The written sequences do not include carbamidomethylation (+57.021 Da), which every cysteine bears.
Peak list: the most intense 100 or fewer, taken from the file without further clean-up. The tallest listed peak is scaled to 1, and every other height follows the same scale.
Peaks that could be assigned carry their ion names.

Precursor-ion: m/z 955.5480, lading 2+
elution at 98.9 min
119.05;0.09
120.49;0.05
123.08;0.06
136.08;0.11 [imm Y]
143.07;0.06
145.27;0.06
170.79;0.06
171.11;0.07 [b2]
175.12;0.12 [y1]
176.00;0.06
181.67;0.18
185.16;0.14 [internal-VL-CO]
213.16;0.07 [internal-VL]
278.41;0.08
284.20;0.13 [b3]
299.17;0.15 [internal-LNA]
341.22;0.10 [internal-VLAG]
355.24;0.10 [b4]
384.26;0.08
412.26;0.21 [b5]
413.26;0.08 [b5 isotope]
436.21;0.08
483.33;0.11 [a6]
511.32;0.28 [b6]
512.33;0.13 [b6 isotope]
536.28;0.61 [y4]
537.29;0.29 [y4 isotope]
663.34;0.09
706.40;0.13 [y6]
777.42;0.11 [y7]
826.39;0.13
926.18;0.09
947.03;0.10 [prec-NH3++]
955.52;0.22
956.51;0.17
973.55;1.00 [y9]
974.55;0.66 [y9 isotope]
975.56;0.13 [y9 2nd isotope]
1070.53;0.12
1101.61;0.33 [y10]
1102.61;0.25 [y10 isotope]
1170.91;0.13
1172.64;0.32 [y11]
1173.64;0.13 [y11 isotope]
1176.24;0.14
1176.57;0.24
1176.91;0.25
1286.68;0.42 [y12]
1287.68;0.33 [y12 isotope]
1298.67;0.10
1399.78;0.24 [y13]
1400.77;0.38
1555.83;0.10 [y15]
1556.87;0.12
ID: AVLAGVLNAQPVAGIPTYR, probability 99%
PTMs: none; Formula: C87H144N24O24; Theoretical neutral mass: 1909.0785 Da; Matched intensity: 69%; Bonds covered: 13 of 18; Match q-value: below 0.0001; From protein: Uncharacterized aminopeptidase Rv1333 (Rv1333, P9WM23); Measured neutral mass: 1909.081 Da; Order not fixed by the main ion series: A1-V2, P11-V12, G14-I15, P16-Y18

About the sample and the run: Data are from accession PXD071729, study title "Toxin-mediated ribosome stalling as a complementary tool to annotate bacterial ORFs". The biological source of the sample is Mycobacterium tuberculosis H37Rv. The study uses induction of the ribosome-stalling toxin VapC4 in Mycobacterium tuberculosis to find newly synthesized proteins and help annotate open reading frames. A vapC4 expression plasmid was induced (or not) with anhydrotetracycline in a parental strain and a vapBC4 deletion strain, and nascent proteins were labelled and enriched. Enzyme used for proteolysis: trypsin. The mass spectrometer was Orbitrap Eclipse.